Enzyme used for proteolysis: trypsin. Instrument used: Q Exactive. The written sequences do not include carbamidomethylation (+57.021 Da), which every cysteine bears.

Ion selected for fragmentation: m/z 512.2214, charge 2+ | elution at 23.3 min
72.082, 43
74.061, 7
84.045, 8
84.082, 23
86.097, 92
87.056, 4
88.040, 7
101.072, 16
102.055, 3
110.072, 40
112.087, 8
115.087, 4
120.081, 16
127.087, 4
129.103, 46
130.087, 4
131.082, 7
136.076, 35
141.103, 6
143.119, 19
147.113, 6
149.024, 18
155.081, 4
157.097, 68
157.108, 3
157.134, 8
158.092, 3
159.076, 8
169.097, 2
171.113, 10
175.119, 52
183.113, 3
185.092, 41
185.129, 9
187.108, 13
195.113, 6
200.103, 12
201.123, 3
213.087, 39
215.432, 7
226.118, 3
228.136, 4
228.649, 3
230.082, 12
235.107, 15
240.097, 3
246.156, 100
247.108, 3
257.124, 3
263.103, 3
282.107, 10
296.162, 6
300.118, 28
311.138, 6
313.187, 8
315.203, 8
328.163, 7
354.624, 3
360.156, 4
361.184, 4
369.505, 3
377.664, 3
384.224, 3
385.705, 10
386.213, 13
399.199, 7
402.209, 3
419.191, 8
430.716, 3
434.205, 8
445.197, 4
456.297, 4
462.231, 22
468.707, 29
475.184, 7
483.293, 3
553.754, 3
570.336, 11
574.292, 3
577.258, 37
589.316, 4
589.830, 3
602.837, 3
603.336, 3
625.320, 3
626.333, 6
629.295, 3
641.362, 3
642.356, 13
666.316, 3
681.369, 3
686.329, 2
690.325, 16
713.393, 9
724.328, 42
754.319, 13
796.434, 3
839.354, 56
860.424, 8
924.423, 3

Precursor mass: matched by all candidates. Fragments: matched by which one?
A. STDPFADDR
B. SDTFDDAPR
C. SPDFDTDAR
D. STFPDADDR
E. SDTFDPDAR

Answer: C
Tally of matched b and y ions: 2 for A, 2 for B, 10 for C, 2 for D and 4 for E.

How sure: very high, 99%
Assignments: immonium T at 74.061; immonium D at 88.040; immonium R-NH3 at 112.087; immonium F at 120.081; a2 at 157.097; y1-H2O at 157.108; y1-NH3 at 158.092; y1 at 175.119; b2 at 185.092; y2 at 246.156; b3-H2O at 282.107; b3 at 300.118; int(PDF) at 360.156; y3 at 361.184; y4 at 462.231; y8++ at 468.707; int(PDFD) at 475.184; y5 at 577.258; y6 at 724.328; y7 at 839.354